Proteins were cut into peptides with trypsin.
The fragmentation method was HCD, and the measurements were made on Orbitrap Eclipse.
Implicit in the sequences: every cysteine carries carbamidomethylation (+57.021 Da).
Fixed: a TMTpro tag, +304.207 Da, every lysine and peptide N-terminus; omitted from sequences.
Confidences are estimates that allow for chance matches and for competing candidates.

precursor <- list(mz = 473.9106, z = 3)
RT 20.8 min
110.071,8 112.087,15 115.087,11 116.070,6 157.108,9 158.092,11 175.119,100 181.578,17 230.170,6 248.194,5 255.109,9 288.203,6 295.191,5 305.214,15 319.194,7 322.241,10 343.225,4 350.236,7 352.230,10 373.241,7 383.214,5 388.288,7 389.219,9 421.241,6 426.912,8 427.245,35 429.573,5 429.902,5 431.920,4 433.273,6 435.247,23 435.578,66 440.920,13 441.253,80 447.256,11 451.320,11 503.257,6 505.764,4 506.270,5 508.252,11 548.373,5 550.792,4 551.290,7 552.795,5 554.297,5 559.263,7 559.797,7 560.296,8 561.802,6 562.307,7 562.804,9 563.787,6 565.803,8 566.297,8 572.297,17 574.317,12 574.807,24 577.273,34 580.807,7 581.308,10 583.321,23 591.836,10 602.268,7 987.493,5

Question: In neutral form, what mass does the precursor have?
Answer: Using (m/z − 1.00728) × 3, the mass is 1418.710 Da.

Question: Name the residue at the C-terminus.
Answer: R = arginine.

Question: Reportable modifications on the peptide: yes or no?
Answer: Yes, specifically phosphorylation on S4.

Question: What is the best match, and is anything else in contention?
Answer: {"QRRS(ph)FADR": "confident"}

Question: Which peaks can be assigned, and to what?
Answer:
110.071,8[unknown] 112.087,15[Imm-R-NH3] 115.087,11[unknown] 116.070,6[unknown] 157.108,9[y1-H2O] 158.092,11[y1-NH3] 175.119,100[y1] 181.578,17[unknown] 230.170,6[unknown] 248.194,5[unknown] 255.109,9[unknown] 288.203,6[unknown] 295.191,5[b2^2] 305.214,15[whole tag] 319.194,7[unknown] 322.241,10[unknown] 343.225,4[unknown] 350.236,7[unknown] 352.230,10[unknown] 373.241,7[b3^2] 383.214,5[unknown] 388.288,7[unknown] 389.219,9[unknown] 421.241,6[unknown] 426.912,8[unknown] 427.245,35[unknown] 429.573,5[unknown] 429.902,5[unknown] 431.920,4[unknown] 433.273,6[b1] 435.247,23[unknown] 435.578,66[unknown] 440.920,13[unknown] 441.253,80[precursor-H3PO4^3] 447.256,11[unknown] 451.320,11[unknown] 503.257,6[unknown] 505.764,4[unknown] 506.270,5[unknown] 508.252,11[y4] 548.373,5[unknown] 550.792,4[unknown] 551.290,7[unknown] 552.795,5[unknown] 554.297,5[unknown] 559.263,7[unknown] 559.797,7[unknown] 560.296,8[unknown] 561.802,6[unknown] 562.307,7[unknown] 562.804,9[unknown] 563.787,6[unknown] 565.803,8[unknown] 566.297,8[unknown] 572.297,17[unknown] 574.317,12[b7-H3PO4^2] 574.807,24[unknown] 577.273,34[y5-H3PO4] 580.807,7[unknown] 581.308,10[unknown] 583.321,23[unknown] 591.836,10[unknown] 602.268,7[unknown] 987.493,5[unknown]

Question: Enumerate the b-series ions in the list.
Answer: b1, b2 and b3.

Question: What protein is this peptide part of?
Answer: Microtubule-associated protein 1 light chain 3 alpha (Map1lc3a, Q91VR7), residues 9 to 16.

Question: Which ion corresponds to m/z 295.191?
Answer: m/z 295.191 is labelled b2^2, which refers to the first 2 residues (QR), charge 2+.

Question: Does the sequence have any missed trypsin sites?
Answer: Cleavage was missed after R2 and R3, for a total of 2.